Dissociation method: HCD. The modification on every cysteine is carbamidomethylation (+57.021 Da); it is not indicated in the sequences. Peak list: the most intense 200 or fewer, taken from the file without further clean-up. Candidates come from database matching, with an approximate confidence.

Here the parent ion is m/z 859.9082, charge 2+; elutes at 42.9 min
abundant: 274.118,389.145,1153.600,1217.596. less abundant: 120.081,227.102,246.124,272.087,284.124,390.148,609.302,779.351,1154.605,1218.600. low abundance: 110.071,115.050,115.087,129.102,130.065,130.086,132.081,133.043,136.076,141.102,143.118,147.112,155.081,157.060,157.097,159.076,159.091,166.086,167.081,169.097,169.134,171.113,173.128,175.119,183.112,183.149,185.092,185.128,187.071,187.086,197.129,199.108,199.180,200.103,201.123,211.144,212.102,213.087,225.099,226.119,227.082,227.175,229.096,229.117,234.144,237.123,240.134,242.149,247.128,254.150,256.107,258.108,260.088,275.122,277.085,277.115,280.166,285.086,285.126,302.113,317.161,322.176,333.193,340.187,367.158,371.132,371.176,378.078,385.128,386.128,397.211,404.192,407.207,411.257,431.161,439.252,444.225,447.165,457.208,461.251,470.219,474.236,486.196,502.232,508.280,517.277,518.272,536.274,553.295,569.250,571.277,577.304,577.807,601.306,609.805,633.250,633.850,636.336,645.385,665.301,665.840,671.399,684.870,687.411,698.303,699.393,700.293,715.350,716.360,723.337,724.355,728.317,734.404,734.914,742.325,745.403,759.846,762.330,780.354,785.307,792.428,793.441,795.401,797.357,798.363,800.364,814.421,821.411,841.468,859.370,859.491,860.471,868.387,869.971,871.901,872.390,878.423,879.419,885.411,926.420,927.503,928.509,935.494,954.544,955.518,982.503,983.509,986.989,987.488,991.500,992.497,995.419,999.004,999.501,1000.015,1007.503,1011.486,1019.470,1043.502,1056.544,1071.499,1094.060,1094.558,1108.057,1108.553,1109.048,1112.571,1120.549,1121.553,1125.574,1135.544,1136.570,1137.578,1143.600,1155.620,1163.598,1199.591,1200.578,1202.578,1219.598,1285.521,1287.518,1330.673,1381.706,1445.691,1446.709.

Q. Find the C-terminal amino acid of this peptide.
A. K, lysine.

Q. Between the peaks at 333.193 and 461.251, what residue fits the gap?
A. Difference 128.058, in line with glutamine (Q) (residue mass 128.059).

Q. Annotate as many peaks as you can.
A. 147.112 is y1 +K | 333.193 is y2 +W | 461.251 is y3 +Q | 518.272 is y4 +G | 665.301 is y5 +M[Oxidation] | 779.351 is y6 +N | 878.423 is y7 +V | 991.500 is y8 +L | 1120.549 is y9 +E | 1217.596 is y10 +P | 609.302 is y10²⁺ | 1330.673 is y11 +I | 665.840 is y11²⁺ | 1445.691 is y12 +D | 274.118 is b2 +SW | 389.145 is b3 +D | 502.232 is b4 +I | 728.317 is b6 +PE | 129.102 is y1-H2O | 130.086 is y1-NH3 | 444.225 is y3-NH3 | 601.306 is y5-CH4SO | 715.350 is y6-CH4SO | 762.330 is y6-NH3 | 814.421 is y7-CH4SO | 927.503 is y8-CH4SO | 1056.544 is y9-CH4SO | 1153.600 is y10-CH4SO | 1199.591 is y10-H2O | 1200.578 is y10-NH3 | 577.304 is y10-CH4SO²⁺ | 1381.706 is y12-CH4SO | 256.107 is b2-H2O | 371.132 is b3-H2O | 246.124 is a2 | 474.236 is a4 | 183.149 is internal IP-CO | 199.108 is internal PE-CO | 201.123 is internal DI-CO | 211.144 is internal IP | 227.102 is internal PE | 229.117 is internal DI | 302.113 is internal WD | 322.176 is internal IPE-H2O | 340.187 is internal IPE | 439.252 is internal PELV | 447.165 is internal NM[Oxidation]GQ | 553.295 is internal PELVN | 159.091 is immonium W | 247.128 is a2 13C | 275.122 is b2 13C | 390.148 is b3 13C | 577.807 is y10-CH4SO²⁺ 13C | 609.805 is y10²⁺ 13C | 780.354 is y6 13C | 879.419 is y7 13C | 928.509 is y8-CH4SO 13C | 992.497 is y8 13C | 1121.553 is y9 13C | 1154.605 is y10-CH4SO 13C | 1218.600 is y10 13C | 1219.598 is y10 13C2

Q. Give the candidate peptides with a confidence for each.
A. SWDIPELVNM[Oxidation]GQWK, 90%